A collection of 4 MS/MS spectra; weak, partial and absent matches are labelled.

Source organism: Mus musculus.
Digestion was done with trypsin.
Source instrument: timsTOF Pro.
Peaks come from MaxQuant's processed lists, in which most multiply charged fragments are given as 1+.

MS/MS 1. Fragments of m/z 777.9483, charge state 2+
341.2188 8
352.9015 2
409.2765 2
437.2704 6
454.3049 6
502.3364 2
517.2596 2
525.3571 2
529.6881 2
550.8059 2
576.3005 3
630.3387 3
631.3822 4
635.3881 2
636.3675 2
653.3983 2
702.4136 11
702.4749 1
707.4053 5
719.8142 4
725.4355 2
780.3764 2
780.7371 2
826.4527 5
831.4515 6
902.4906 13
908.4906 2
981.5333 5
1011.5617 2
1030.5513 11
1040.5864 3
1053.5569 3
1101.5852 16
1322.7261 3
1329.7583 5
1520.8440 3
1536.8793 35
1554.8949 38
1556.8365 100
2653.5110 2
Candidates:
  QVLLAQAEAEK[hydroxyisobutyryl]IR [0.90]
Precursor error: +2.8 ppm
Share of listed intensity explained: 29%
Fragment annotation:
341.2188 8 b3
352.9015 2 ?
409.2765 2 ?
437.2704 6 b4-NH3
454.3049 6 b4
502.3364 2 y3
517.2596 2 ?
525.3571 2 ?
529.6881 2 ?
550.8059 2 ?
576.3005 3 ?
630.3387 3 ?
631.3822 4 y4
635.3881 2 b6-H2O
636.3675 2 b6-NH3
653.3983 2 b6
702.4136 11 y5
702.4749 1 ?
707.4053 5 b7-NH3
719.8142 4 ?
725.4355 2 ?
780.3764 2 ?
780.7371 2 ?
826.4527 5 ?
831.4515 6 y6
902.4906 13 y7
908.4906 2 ?
981.5333 5 ?
1011.5617 2 ?
1030.5513 11 y8
1040.5864 3 ?
1053.5569 3 b10
1101.5852 16 y9
1322.7261 3 ?
1329.7583 5 ?
1520.8440 3 ?
1536.8793 35 ?
1554.8949 38 ?
1556.8365 100 ?
2653.5110 2 ?

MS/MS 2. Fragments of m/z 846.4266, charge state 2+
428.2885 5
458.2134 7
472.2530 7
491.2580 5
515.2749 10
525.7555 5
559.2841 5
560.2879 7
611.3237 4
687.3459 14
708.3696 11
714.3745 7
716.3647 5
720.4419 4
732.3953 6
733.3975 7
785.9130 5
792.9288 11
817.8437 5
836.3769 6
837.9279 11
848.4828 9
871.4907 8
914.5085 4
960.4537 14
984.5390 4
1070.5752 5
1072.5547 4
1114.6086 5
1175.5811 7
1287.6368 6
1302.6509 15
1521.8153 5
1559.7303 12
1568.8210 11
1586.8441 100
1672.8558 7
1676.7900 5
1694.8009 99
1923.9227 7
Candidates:
  EFIQK[hydroxyisobutyryl]C[Carbamidomethyl]LQSEPAR [0.90]
Precursor error: +2.2 ppm
Share of listed intensity explained: 15%
Fragment annotation:
428.2885 5 ?
458.2134 7 ?
472.2530 7 y4
491.2580 5 ?
515.2749 10 ?
525.7555 5 ?
559.2841 5 y5
560.2879 7 ?
611.3237 4 ?
687.3459 14 y6
708.3696 11 y11^2
714.3745 7 ?
716.3647 5 ?
720.4419 4 ?
732.3953 6 b5
733.3975 7 ?
785.9130 5 ?
792.9288 11 ?
817.8437 5 ?
836.3769 6 ?
837.9279 11 ?
848.4828 9 ?
871.4907 8 ?
914.5085 4 ?
960.4537 14 y8
984.5390 4 ?
1070.5752 5 ?
1072.5547 4 ?
1114.6086 5 ?
1175.5811 7 ?
1287.6368 6 ?
1302.6509 15 y10
1521.8153 5 ?
1559.7303 12 ?
1568.8210 11 ?
1586.8441 100 ?
1672.8558 7 ?
1676.7900 5 ?
1694.8009 99 ?
1923.9227 7 ?

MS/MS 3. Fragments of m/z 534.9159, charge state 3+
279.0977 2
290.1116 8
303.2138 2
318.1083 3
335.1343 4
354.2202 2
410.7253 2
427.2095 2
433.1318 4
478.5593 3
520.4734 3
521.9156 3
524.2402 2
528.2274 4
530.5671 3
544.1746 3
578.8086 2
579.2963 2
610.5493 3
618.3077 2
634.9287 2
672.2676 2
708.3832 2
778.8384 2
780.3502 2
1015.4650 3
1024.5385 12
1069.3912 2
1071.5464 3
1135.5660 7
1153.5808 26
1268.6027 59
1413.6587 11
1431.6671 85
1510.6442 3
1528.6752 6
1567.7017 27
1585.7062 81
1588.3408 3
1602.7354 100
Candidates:
  GNYDEGFGHK[hydroxyisobutyryl]QHK [0.35]
  anything else [0.65]
Fragment annotation:
279.0977 2 internal YD
290.1116 8 ?
303.2138 2 ?
318.1083 3 b3-NH3
335.1343 4 b3
354.2202 2 ?
410.7253 2 y6^2
427.2095 2 ?
433.1318 4 b4-NH3
478.5593 3 ?
520.4734 3 ?
521.9156 3 ?
524.2402 2 ?
528.2274 4 ?
530.5671 3 ?
544.1746 3 ?
578.8086 2 ?
579.2963 2 ?
610.5493 3 ?
618.3077 2 ?
634.9287 2 ?
672.2676 2 ?
708.3832 2 ?
778.8384 2 ?
780.3502 2 ?
1015.4650 3 ?
1024.5385 12 y8
1069.3912 2 ?
1071.5464 3 ?
1135.5660 7 y9-H2O
1153.5808 26 y9
1268.6027 59 y10
1413.6587 11 y11-H2O
1431.6671 85 y11
1510.6442 3 ?
1528.6752 6 y12-NH3
1567.7017 27 ?
1585.7062 81 ?
1588.3408 3 ?
1602.7354 100 precursor

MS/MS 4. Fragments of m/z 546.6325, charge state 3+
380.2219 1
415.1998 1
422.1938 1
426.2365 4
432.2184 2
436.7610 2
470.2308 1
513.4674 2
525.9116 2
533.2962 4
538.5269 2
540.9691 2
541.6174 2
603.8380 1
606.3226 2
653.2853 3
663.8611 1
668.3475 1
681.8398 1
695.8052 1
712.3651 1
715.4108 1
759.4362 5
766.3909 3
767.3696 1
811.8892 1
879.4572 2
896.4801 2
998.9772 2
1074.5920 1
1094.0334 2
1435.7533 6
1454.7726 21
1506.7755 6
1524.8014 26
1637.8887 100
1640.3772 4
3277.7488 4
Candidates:
  LAELHSDLK[hydroxyisobutyryl]IQER [0.85]
  anything else [0.15]
Precursor error: -1.7 ppm
Share of listed intensity explained: 65%
Fragment annotation:
380.2219 1 y5^2
415.1998 1 ?
422.1938 1 ?
426.2365 4 ?
432.2184 2 y3
436.7610 2 y6^2
470.2308 1 ?
513.4674 2 ?
525.9116 2 ?
533.2962 4 ?
538.5269 2 ?
540.9691 2 ?
541.6174 2 ?
603.8380 1 b10^2
606.3226 2 y9^2
653.2853 3 ?
663.8611 1 ?
668.3475 1 ?
681.8398 1 ?
695.8052 1 ?
712.3651 1 ?
715.4108 1 ?
759.4362 5 y5
766.3909 3 ?
767.3696 1 ?
811.8892 1 ?
879.4572 2 b8
896.4801 2 ?
998.9772 2 ?
1074.5920 1 ?
1094.0334 2 ?
1435.7533 6 y11-H2O
1454.7726 21 ?
1506.7755 6 ?
1524.8014 26 y12
1637.8887 100 precursor
1640.3772 4 ?
3277.7488 4 ?